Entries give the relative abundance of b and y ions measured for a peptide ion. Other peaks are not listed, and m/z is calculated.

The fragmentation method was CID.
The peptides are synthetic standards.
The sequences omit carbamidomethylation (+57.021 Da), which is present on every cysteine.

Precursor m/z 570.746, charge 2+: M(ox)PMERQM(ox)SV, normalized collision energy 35
205.118 13 y2
245.095 19 b2
352.154 5 y3
376.136 21 b3
383.182 1 y6²⁺
395.173 4 b6²⁺
448.702 24 y7²⁺
468.690 55 b7²⁺
480.212 27 y4
497.228 30 y8²⁺
505.179 20 b4
512.206 100 b8²⁺
636.313 32 y5
661.280 8 b5
765.356 49 y6
789.338 15 b6
896.396 42 y7
936.374 16 b7
993.449 9 y8
1023.406 1 b8

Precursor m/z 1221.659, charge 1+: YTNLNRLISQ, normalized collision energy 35
347.193 1 y3
379.161 3 b3
460.277 1 y4
492.245 7 b4
606.288 11 b5
616.378 19 y5
730.421 16 y6
762.389 96 b6
843.505 23 y7
875.473 30 b7
957.548 20 y8
988.557 31 b8
1058.595 32 y9
1075.589 100 b9

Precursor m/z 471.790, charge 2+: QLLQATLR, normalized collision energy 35
175.119 12 y1
242.150 48 b2
288.203 30 y2
294.677 11 y5²⁺
351.219 32 y6²⁺
355.234 17 b3
389.251 47 y3
460.288 100 y4
483.293 2 b4
554.330 2 b5
588.346 58 y5
655.377 2 b6
701.430 46 y6
768.461 3 b7
814.515 4 y7

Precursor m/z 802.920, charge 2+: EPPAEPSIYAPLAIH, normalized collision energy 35
227.103 1 b2
269.161 1 y2
324.155 1 b3
340.198 1 y3
392.721 1 y7²⁺
395.193 2 b4
449.263 1 y8²⁺
453.282 1 y4
492.779 1 y9²⁺
524.235 2 b5
541.306 3 y10²⁺
550.335 11 y5
605.827 1 y11²⁺
621.288 8 b6
621.372 8 y6
641.346 1 y12²⁺
689.872 12 y13²⁺
708.320 1 b7
738.398 2 y14²⁺
784.435 18 y7
821.404 1 b8
897.519 3 y8
984.467 2 b9
984.551 2 y9
1055.504 2 b10
1081.604 100 y10
1152.557 1 b11
1210.647 2 y11
1265.641 1 b12
1281.684 1 y12
1336.678 1 b13
1378.737 3 y13
1449.762 2 b14

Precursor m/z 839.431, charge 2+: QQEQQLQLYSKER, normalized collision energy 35
257.124 1 b2
304.162 3 y2
386.167 3 b3
398.222 1 y6²⁺
432.257 4 y3
462.251 1 y7²⁺
514.226 3 b4
518.793 1 y8²⁺
519.289 17 y4
582.822 3 y9²⁺
642.284 1 b5
646.852 6 y10²⁺
682.352 21 y5
711.373 5 y11²⁺
752.376 1 b12²⁺
755.368 3 b6
775.402 100 y12²⁺
795.436 22 y6
883.427 1 b7
923.495 22 y7
996.511 4 b8
1036.579 15 y8
1159.574 4 b9
1164.637 9 y9
1246.606 1 b10
1292.696 7 y10
1374.701 1 b11
1421.738 9 y11
1503.744 4 b12

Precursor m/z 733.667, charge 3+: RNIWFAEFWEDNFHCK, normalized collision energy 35
271.151 4 b2
285.661 2 b4²⁺
296.139 2 y4²⁺
307.143 17 y2
353.160 13 y5²⁺
359.195 3 b5²⁺
384.235 6 b3
394.714 4 b6²⁺
410.674 2 y6²⁺
444.202 13 y3
459.235 9 b7²⁺
475.195 5 y7²⁺
532.769 7 b8²⁺
568.235 30 y8²⁺
570.315 23 b4
591.271 28 y4
625.809 13 b9²⁺
641.769 33 y9²⁺
705.314 100 y5
706.290 36 y10²⁺
717.383 46 b5
741.809 5 y11²⁺
747.844 3 b11²⁺
788.420 31 b6
804.865 9 b12²⁺
820.341 81 y6
878.399 25 b13²⁺
917.463 79 b7
946.929 35 b14²⁺
949.383 67 y7
964.925 11 y14²⁺
1026.944 15 b15²⁺
1064.531 67 b8
1135.463 31 y8
1250.611 8 b9
1282.531 10 y9
1379.653 4 b10
1482.611 1 y11
1494.680 8 b11
1608.723 1 b12
1755.791 2 b13
1815.758 1 y13